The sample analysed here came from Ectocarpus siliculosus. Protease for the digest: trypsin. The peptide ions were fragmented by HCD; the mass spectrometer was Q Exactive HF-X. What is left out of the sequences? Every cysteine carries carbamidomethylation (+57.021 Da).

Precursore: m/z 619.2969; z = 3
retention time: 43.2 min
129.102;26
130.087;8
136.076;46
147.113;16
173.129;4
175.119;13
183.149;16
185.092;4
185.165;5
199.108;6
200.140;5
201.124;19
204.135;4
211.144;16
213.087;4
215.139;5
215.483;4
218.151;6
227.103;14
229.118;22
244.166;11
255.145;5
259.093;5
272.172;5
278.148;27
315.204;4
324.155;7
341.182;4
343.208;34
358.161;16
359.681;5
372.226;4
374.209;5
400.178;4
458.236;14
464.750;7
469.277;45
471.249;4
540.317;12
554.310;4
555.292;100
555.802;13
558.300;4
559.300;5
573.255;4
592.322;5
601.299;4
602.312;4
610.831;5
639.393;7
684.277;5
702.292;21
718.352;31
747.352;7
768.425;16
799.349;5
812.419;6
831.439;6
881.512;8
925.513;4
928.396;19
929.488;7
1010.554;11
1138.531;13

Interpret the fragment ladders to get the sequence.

Precursor: m/z 619.2969; charge: 3+; neutral mass: 1854.869 Da.

y ladder, starting at 19.018 for water plus a proton, read from the C-terminus:
y1 175.119: +156.101 = R
y2 272.172: +97.053 = P
y3 343.208: +71.036 = A
y4 458.236: +115.028 = possibly D
y5 555.292: +97.056 = P
y6 718.352: +163.060 = Y
y7 831.439: +113.087 = L/I
The last y ion falls 1024.44 short of MH+, which corresponds to a stretch of undetermined residues

Reading the b ions from the N-terminus, with a proton (1.007) as the start:
b2 200.140: +199.133 = a gap consistent with A + K
b? 573.255: +373.115 = a stretch of undetermined residues
b? 702.292: +129.037 = E
b? 799.349: +97.057 = P
b? 928.396: +129.047 = E
b? 1138.531: +210.135 = a gap consistent with L/I + P

Across the two ladders, b 928.396 to the complement of y 831.439: 97.05 = P

What the steps support is (199.133 Da)(373.115 Da)EPEPLYP(115.028 Da)APR; they leave the rest open. I and L are not distinguished.

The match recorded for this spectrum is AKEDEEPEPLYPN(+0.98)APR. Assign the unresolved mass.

199.133: AK, 199.132 by calculation
373.115: EDE, 373.112 by calculation
115.028: N(+0.98), 115.027 by calculation
Calculated mass 1854.864 Da; observed 1854.869 Da.

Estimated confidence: 99%
Fragment ions: y5 (555.292) | immonium Y (136.076) | y3 (343.208) | y6 (718.352) | y5(2+) (278.148) | b6 (702.292) | b8 (928.396) | internal PL (211.144) | internal PL-28 (183.149) | y4 (458.236) | internal EP (227.103) | y1 (175.119) | b10 (1138.531) | y8(2+) (464.750) | internal PEP (324.155) | y7 (831.439) | internal EP-28 (199.108) | internal PLY (374.209) | y2 (272.172) | y6(2+) (359.681) | y2-17 (255.145) | b6-18 (684.277) | b2 (200.140) | internal EE (259.093) | b7 (799.349) | internal PN(+0.98)-28 (185.092) | b5 (573.255) | b7(2+) (400.178) | internal PN(+0.98) (213.087)